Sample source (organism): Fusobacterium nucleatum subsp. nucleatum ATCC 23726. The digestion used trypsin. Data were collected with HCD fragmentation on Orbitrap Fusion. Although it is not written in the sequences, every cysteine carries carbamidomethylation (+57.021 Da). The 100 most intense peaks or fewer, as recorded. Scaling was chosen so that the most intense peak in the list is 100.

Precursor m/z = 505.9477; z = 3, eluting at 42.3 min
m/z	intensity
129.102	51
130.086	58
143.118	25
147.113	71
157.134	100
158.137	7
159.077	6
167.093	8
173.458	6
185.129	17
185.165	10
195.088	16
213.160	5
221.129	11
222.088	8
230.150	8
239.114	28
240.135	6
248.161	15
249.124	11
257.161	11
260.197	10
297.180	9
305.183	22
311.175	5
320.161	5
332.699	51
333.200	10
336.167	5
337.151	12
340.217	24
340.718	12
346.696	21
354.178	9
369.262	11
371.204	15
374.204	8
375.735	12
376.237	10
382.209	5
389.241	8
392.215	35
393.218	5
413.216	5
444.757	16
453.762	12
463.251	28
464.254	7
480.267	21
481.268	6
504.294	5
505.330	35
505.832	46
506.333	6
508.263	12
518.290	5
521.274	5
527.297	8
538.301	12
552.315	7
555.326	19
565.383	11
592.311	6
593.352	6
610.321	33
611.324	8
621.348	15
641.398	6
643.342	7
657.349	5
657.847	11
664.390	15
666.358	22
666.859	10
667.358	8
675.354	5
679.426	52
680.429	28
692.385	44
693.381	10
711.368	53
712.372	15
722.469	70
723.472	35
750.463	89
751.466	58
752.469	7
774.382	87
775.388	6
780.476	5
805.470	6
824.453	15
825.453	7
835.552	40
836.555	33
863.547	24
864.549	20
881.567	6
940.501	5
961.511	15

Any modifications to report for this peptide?
Yes, it bears methylation on K5.

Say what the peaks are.
y1-H2O (129.10), y1-NH3 (130.09), y1 (147.11), a2 (157.13), a2 isotope (158.14), internal-AS (159.08), b2 (185.13), internal-TF-CO (221.13), y2-H2O (230.15), y2 (248.16), internal-TF (249.12), internal-NK[Methyl] (257.16), y3 (305.18), internal-TFA (320.16), b6 2+ (346.70), internal-NNK[Methyl] (371.20), y4-H2O (374.20), y4 (392.22), y4 isotope (393.22), b4 (413.22), b8-H2O 2+ (444.76), b8 2+ (453.76), y5 (463.25), y5 isotope (464.25), internal-NNK[Methyl]H (508.26), b9-H2O 2+ (518.29), b9 2+ (527.30), b5-NH3 (538.30), y10 2+ (552.32), b5 (555.33), y6-H2O (592.31), y6 (610.32), y6 isotope (611.32), y12-H2O 2+ (657.35), y12-NH3 2+ (657.85), a6 (664.39), y12 2+ (666.36), y12 2+ isotope (666.86), y12 2+ 2nd isotope (667.36), b6-NH3 (675.35), b6 (692.39), y7 (711.37), y7 isotope (712.37), b7 (805.47), y8 (824.45), y8 isotope (825.45), y9 (961.51)

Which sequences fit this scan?
AINNK[Methyl]HITFASGTK
Probability: 90%

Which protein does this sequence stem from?
Autotransporter beta-domain protein (HMPREF0397_1283, D5RDJ8), residues 730 to 743.

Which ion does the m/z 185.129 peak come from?
At m/z 185.129 the ion is b2, which denotes the first 2 residues (AI), charge 1+.

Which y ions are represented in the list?
y1, y2, y3, y4, y5, y6, y7, y8, y9, y10 and y12.

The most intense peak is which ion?
The ion observed at m/z 157.134 is a2. It represents the first 2 residues (AI), charge 1+, minus CO.